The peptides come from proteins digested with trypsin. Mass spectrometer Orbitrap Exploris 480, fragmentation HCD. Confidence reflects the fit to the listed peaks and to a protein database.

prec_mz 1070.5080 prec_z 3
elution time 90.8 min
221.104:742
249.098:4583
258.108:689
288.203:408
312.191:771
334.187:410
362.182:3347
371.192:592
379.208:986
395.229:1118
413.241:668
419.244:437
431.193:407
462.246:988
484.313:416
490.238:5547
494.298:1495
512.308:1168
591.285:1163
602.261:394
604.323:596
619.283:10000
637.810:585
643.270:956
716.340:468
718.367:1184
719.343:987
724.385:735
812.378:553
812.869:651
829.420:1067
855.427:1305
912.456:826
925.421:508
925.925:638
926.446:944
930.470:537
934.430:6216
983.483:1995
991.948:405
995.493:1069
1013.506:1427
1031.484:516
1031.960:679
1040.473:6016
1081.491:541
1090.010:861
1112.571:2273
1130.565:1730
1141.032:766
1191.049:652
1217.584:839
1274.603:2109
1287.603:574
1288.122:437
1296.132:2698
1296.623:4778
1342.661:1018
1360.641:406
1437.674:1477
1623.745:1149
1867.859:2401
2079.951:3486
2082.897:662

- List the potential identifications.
  #1 [-17.0265]-QHLQEPLTTVPDPFGEYGSFGAHNNAMLR	99%

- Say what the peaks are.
  221.104 a(2)
249.098 b(2)
258.108 internal-QE
288.203 y(2)
312.191 internal-PLT
334.187 a(3)
362.182 b(3)
371.192 internal-LQE
379.208 internal-HLQ
413.241 internal-PLTT
419.244 y(3)
431.193 internal-PFGE
462.246 a(4)
490.238 b(4)
512.308 internal-PLTTV
591.285 a(5)
602.261 b(5)-NH3
604.323 y(5)
619.283 b(5)
637.810 y(12) 2+
643.270 internal-PDPFGE
716.340 b(6)
718.367 y(6)
719.343 y(13) 2+
812.378 y(15) 2+
829.420 b(7)
855.427 y(7)
912.456 b(8)-H2O
925.421 y(17)-H2O 2+
925.925 y(17)-NH3 2+
930.470 b(8)
934.430 y(17) 2+
983.483 y(9)
991.948 y(18) 2+
1013.506 b(9)-H2O
1031.484 b(19)-H2O 2+
1031.960 b(19)-NH3 2+
1040.473 b(19) 2+
1081.491 y(20)-NH3 2+
1090.010 y(20) 2+
1112.571 b(10)-H2O
1191.049 y(22) 2+
1217.584 y(11)
1274.603 y(12)
1287.603 y(24)-NH3 2+
1296.132 y(24) 2+
1342.661 b(12)
1360.641 b(25) 2+
1437.674 y(13)
1623.745 y(15)
1867.859 y(17)
2079.951 b(19)